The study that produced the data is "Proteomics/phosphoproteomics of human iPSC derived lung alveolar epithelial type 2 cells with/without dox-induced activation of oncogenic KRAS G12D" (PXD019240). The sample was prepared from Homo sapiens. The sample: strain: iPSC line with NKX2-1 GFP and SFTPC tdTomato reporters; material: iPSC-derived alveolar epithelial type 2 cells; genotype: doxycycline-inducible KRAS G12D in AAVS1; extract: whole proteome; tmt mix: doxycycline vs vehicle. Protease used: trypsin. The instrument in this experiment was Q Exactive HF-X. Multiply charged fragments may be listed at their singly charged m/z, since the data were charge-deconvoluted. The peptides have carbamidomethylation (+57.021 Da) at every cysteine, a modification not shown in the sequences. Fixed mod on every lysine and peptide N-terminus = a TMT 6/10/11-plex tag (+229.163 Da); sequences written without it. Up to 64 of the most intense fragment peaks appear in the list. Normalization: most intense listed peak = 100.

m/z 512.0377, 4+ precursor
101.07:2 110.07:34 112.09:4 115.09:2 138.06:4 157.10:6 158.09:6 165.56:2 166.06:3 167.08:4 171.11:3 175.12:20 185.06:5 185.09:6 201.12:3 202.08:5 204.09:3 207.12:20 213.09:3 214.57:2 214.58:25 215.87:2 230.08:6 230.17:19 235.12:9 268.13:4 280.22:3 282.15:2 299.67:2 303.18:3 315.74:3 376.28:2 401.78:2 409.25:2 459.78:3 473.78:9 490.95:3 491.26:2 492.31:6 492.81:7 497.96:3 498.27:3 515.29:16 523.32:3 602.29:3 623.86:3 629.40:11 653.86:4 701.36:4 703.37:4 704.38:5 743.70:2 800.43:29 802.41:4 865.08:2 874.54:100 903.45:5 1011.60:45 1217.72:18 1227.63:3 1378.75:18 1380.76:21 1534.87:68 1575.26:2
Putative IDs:
1) KATDHPHPSTPATAR [90%]
Chemical formula: C83[13C]8H147N25[15N]2O26; Precursor mass error: -0.1 ppm; Matched intensity: 52%; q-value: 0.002; Species: Homo sapiens; Neutral mass: 2044.122 Da; Order not shown by the fragments: K1-D4, P6-H7, S9-T10, P11-A14
Identified fragments: y1 (175.12) | y5 (515.29) | y7 (703.37) | y8 (800.43) | b4 (874.54) | b5 (1011.60) | y1-NH3 (158.09) | y5-NH3 (498.27) | y6-H2O^2 (299.67) | int. PS-CO (157.10) | int. PS-H2O (167.08) | int. PS (185.09) | int. HP-CO (207.12) | int. HP (235.12) | immonium H (110.07) | immonium R-NH3 (112.09) | whole tag (230.17)